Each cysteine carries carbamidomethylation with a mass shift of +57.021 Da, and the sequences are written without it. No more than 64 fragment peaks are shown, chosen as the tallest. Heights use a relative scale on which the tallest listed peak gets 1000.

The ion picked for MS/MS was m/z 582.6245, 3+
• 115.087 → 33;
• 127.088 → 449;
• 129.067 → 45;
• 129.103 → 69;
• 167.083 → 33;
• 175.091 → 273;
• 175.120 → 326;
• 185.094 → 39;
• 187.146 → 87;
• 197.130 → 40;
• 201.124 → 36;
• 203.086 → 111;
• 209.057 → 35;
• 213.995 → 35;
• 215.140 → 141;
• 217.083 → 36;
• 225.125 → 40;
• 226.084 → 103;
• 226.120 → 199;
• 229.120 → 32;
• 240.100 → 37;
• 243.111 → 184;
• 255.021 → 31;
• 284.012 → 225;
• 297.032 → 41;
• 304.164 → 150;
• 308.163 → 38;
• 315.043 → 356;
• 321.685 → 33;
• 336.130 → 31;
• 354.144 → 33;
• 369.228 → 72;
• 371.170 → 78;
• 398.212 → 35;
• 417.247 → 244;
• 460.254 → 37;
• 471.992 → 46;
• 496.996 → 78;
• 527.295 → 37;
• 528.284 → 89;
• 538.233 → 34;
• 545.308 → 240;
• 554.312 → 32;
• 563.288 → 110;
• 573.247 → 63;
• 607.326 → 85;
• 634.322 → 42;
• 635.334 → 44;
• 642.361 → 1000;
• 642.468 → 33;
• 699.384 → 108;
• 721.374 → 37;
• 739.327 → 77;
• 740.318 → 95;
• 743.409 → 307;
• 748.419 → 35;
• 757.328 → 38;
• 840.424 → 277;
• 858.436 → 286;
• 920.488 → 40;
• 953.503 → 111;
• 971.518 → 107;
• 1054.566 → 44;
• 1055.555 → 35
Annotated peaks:
175.091 → a2+
175.120 → y1+
187.146 → int TL-CO
197.130 → int TL-H2O
201.124 → int LD-CO
203.086 → b2+
215.140 → int TL
217.083 → int DT
226.120 → int PQ
229.120 → int LD
243.111 → int NQ
304.164 → y2+
321.685 → y5++
371.170 → int NQQ
417.247 → y3+
527.295 → y4-H2O+
528.284 → y4-NH3+
545.308 → y4+
573.247 → b5+
642.361 → y5+
743.409 → y6+
757.328 → b7-H2O+
840.424 → y7-H2O+
858.436 → y7+
953.503 → y8-H2O+
971.518 → y8+
1054.566 → y9-H2O+
Proposed sequence: AMNQQTTLDTPQLER
P(correct): 99%
PTMs: none
Mass error: +5.9 ppm
Backbone bonds with an ion: 10 of 14
Protein match: E3 ubiquitin-protein ligase UBR5 (UBR5, O95071)
Location: 1960-1974
Order not fixed by the main ion series: A1-M2, N3-Q5

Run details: Sample organism: Homo sapiens. The digesting enzyme was trypsin. Ions fragmented via HCD.